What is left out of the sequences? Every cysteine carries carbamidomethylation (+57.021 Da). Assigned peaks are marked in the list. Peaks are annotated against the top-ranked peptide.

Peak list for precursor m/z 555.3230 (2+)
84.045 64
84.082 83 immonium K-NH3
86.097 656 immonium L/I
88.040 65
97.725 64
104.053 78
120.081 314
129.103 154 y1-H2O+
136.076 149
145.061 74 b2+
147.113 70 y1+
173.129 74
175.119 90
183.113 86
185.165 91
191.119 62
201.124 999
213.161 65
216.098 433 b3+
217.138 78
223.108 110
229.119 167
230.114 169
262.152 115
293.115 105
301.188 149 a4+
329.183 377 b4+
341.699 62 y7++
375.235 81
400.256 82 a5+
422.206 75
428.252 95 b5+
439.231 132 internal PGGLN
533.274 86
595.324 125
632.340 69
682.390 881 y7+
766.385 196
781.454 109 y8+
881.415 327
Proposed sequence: SGALVPGGLNPK
Estimated probability: 80%

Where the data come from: The biological source of the sample is Nematostella vectensis. Recorded for this sample: material: whole polyps (3 females pooled); strain: North Carolina population; treatment: control (20 °C, normal conditions). Proteolytic enzyme: trypsin. Note that the data were acquired on Q Exactive with HCD fragmentation.